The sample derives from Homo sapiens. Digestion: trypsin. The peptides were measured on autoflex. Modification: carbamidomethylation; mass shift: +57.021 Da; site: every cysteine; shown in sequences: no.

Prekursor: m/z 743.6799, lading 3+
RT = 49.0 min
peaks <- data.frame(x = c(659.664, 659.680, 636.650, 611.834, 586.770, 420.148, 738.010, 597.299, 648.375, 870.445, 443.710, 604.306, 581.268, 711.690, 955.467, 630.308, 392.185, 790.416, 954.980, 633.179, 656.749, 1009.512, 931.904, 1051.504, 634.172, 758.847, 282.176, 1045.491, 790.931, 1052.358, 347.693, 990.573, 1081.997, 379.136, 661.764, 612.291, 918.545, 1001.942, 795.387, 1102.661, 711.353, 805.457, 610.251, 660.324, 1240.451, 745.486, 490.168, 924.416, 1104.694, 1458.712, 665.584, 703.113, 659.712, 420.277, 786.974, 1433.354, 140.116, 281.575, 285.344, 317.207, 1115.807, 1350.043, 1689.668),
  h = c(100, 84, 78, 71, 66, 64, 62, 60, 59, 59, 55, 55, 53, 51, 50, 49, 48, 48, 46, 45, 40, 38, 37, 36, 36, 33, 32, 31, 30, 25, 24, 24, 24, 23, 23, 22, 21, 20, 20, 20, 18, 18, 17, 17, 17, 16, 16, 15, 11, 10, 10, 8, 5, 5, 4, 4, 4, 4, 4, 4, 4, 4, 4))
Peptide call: GPS(+79.97)PACSDSSTLALIHSALHK
Assignment confidence: 0.90
Not ruled out: nothing close
PTMs: phosphorylation on S3
Chemical formula: C91H150N27O34PS
Monoisotopic mass: 2228.0297 Da
Share of listed intensity explained: 20%
Protein: Rootletin (CROCC, Q5TZA2)
Location: 510-530
Protein's organism: Homo sapiens
Fragment ions: 392.185 is b5-98, 490.168 is b5, 636.650 is y18(3+), 738.010 is precursor-17(3+), 790.416 is y15(2+), 805.457 is y7, 870.445 is y16(2+), 918.545 is y8, 1102.661 is y10, 1240.451 is b12